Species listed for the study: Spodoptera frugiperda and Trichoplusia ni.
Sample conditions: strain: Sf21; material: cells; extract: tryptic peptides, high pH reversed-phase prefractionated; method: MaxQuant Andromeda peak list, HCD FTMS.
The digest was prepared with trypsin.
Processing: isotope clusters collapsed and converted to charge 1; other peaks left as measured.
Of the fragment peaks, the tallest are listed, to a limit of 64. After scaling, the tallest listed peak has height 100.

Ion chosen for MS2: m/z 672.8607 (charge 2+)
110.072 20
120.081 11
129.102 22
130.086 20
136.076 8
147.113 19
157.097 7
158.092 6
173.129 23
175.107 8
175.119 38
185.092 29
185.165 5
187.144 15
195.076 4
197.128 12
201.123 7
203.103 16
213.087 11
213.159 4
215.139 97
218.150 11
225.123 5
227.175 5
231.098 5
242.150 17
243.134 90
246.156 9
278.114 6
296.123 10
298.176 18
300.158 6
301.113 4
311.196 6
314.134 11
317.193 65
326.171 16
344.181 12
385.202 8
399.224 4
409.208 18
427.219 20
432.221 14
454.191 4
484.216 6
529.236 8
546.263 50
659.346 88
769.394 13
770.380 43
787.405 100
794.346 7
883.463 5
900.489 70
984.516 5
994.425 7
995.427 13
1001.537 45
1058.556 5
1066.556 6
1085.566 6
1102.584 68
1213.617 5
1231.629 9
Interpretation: LETTLQLNDAAR [secure, 99%]
Molecular formula: C56H97N17O21 | Matched intensity: 75% | Cleavages seen: 11 of 11 | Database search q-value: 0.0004
Assignments:
158.092	y1-NH3
175.107	int(TT-CO)
175.119	y1
185.092	int(TT-H2O)
203.103	int(TT)
213.087	int(ET-H2O)
215.139	a2
225.123	b2-H2O
231.098	int(ET)
242.150	int(LQ)
243.134	b2
246.156	y2
301.113	int(NDA)
317.193	y3
326.171	b3-H2O
344.181	b3
385.202	y7-H2O²⁺
427.219	b4-H2O
432.221	y4
529.236	y5-NH3
546.263	y5
659.346	y6
769.394	y7-H2O
770.380	y7-NH3
787.405	y7
883.463	y8-NH3
900.489	y8
984.516	y9-NH3
1001.537	y9
1085.566	y10-NH3
1102.584	y10
1213.617	y11-H2O
1231.629	y11